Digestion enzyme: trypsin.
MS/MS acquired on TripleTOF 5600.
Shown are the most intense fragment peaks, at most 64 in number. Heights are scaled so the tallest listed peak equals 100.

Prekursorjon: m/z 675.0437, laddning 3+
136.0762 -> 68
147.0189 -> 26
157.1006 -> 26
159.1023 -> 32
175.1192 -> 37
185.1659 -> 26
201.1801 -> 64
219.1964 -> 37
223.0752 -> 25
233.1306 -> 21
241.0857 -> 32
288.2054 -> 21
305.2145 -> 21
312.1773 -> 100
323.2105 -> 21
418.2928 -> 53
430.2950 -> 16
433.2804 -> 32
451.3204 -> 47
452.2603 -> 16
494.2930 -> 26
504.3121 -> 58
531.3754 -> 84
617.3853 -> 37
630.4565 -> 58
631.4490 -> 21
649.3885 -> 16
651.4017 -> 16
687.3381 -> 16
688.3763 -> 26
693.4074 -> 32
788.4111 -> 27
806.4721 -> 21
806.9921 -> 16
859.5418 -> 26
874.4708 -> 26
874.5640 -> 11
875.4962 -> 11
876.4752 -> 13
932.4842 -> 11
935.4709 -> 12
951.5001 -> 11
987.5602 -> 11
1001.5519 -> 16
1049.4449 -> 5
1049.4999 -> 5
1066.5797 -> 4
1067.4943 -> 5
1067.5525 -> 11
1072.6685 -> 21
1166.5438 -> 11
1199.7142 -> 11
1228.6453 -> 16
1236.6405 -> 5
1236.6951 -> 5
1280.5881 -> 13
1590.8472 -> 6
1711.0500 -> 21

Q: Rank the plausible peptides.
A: [iTRAQ8plex]-LLVLDVDYTLFDHR - 0.99

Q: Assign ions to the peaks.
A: 175.12 is y_1 +R | 312.18 is y_2 +H | 788.41 is y_6 | 1280.59 is y_10 | 418.29 is b_1 +[iTRAQ8plex]-L | 531.38 is b_2 +L | 630.46 is b_3 +V | 1072.67 is b_7 | 136.08 is immonium Y | 305.21 is whole tag

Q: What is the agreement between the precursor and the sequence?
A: The deviation from the calculated m/z of 675.0437 is 0.0 ppm.

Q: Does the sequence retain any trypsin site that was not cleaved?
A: Zero.

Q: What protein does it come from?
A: Ubiquitin-like domain-containing CTD phosphatase 1 (UBLCP1, Q8WVY7), residues 139 to 152.

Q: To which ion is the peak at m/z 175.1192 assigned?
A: The peak at m/z 175.1192 is assigned to y_1, which represents the last residue (R), charge 1+.